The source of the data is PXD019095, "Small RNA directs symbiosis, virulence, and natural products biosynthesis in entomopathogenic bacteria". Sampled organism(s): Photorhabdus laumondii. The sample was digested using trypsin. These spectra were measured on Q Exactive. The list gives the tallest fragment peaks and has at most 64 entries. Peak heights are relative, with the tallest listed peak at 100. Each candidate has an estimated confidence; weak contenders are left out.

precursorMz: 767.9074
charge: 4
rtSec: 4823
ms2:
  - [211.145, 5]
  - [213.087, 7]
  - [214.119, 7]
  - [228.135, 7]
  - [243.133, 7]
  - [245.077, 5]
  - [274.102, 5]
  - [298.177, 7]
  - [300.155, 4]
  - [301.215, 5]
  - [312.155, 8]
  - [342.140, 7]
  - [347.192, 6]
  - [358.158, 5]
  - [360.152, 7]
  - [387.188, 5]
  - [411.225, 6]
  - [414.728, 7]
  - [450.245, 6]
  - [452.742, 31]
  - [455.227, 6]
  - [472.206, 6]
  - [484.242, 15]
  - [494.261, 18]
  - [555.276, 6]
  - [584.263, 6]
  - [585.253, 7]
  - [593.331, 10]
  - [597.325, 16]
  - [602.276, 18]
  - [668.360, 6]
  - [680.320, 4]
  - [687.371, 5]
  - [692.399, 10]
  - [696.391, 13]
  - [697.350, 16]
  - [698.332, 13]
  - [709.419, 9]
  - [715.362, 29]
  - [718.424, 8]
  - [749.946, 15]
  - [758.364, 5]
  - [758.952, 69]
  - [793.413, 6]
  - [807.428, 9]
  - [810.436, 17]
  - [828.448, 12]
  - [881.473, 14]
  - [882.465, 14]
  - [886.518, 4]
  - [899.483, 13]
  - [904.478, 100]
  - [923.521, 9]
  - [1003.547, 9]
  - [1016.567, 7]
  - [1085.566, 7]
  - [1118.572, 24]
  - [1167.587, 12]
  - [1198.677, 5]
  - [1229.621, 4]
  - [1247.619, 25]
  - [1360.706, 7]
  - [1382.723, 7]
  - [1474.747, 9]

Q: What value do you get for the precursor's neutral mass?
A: 3067.600 Da, from (m/z − 1.00728) × 4.

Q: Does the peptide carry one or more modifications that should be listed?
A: Modifications to report: none.

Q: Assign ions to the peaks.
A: 347.192 y3 +AEK; 494.261 y4 +F; 593.331 y5 +V; 692.399 y6 +V; 807.428 y7 +D; 904.478 y8 +P; 452.742 y8²⁺; 1003.547 y9 +V; 1118.572 y10 +D; 1247.619 y11 +E; 1360.706 y12 +I; 1474.747 y13 +N; 1085.566 y20²⁺; 360.152 b4; 602.276 b6 +IE; 715.362 b7 +I; 828.448 b8 +I; 899.483 b9 +A; 1382.723 b14; 342.140 b4-H2O; 455.227 b5-H2O; 584.263 b6-H2O; 585.253 b6-NH3; 697.350 b7-H2O; 698.332 b7-NH3; 810.436 b8-H2O; 881.473 b9-H2O; 882.465 b9-NH3; 687.371 a7; 211.145 int. PL; 213.087 int. PD; 214.119 int. VN; 228.135 int. NI; 243.133 int. IE; 245.077 int. ED; 274.102 int. SGE; 298.177 int. PLS; 300.155 int. GEI; 312.155 int. DVP; 358.158 int. IED; 387.188 int. LSGE; 411.225 int. VPDV; 472.206 int. NIED; 484.242 int. PLSGE; 597.325 int. PLSGEI

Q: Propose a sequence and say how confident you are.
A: NSGTIEIIAPLSGEIVNIEDVPDVVFAEK 99%

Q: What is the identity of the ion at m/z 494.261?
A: The annotation at m/z 494.261 is y4, which stands for the last 4 residues (FAEK), charge 1+.

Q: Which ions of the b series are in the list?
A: b4, b6, b7, b8, b9 and b14.